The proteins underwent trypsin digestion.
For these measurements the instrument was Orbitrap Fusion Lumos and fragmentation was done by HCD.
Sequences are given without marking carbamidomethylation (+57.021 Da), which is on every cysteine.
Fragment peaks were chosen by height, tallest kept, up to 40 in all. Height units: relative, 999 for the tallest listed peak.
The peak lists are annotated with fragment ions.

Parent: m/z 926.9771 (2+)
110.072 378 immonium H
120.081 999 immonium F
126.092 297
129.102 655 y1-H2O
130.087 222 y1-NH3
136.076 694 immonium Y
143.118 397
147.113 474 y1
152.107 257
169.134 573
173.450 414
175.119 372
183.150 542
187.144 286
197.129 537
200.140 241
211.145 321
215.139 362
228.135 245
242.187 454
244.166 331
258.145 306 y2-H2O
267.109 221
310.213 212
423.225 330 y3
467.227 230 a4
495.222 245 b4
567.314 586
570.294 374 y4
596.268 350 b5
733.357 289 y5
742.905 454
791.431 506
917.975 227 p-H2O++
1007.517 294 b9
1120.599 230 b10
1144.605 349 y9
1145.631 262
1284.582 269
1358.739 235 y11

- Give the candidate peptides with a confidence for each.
  LDEHTLGQLIYFFEK [0.99]

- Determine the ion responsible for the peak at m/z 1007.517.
  The peak at m/z 1007.517 belongs to b9, i.e. the first 9 residues (LDEHTLGQL), charge 1+.

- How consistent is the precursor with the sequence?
  The expected m/z is 926.9776, making the error -0.6 ppm.

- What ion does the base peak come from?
  The peak at m/z 120.081 is assigned to immonium F, which represents the immonium ion of phenylalanine.